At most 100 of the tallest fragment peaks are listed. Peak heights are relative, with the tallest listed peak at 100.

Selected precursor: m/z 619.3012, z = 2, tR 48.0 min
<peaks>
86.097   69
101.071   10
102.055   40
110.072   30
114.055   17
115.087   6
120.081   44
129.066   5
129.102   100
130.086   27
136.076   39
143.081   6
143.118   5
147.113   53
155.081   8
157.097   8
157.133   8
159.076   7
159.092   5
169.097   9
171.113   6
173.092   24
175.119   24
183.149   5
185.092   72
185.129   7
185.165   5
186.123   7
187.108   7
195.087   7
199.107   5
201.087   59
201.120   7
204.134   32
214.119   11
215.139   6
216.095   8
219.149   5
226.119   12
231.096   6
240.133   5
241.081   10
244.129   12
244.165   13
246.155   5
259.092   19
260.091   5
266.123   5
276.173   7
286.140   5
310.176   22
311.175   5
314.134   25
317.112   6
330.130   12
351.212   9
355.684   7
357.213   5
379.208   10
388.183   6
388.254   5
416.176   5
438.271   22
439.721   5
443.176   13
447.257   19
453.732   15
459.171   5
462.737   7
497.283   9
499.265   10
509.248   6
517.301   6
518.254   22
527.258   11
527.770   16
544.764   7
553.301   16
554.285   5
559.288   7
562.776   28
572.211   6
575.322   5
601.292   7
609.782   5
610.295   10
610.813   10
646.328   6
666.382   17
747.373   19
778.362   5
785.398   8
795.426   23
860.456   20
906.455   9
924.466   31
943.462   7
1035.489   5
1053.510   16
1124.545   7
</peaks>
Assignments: 86.097 imm(L/I), 102.055 imm(E), 114.055 b_1, 129.102 y_1-18, 130.086 y_1-17, 136.076 imm(Y), 147.113 y_1, 157.097 a_2, 173.092 internal AE-28, 185.092 b_2, 201.087 internal AE, 231.096 internal EE-28, 241.081 internal EE-18, 244.129 internal DK, 259.092 internal EE, 286.140 a_3, 310.176 y_2, 314.134 b_3, 330.130 internal AEE, 357.213 internal LDK, 438.271 y_3, 443.176 b_4, 453.732 y_7-18^2+, 459.171 internal AEEE, 462.737 y_7^2+, 518.254 y_8-18^2+, 527.258 y_8^2+, 553.301 y_4, 562.776 y_9^2+, 610.295 precursor-18^2+, 666.382 y_5, 795.426 y_6, 906.455 y_7-18, 924.466 y_7, 1053.510 y_8, 1124.545 y_9
Peptide call: [+42.0106]-AAEEELDKYK 0.99
Modified residues: acetylation on the N-terminus; Share of listed intensity explained: 60%; Source protein: Uncharacterized protein (Esi_0035_0125, D7FYX2); Precursor neutral mass: 1236.588 Da; Residues the ladder does not order: none

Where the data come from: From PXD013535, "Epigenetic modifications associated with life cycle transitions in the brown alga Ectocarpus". The sample was obtained from Ectocarpus siliculosus. Experimental condition: strain: Ec32; material: histones from isolated nuclei; extract: acid-extracted histones, SDS-PAGE gel band, protease digest. The digesting enzyme was trypsin. Mass spectrometer: Q Exactive HF-X. Fragmentation method: HCD.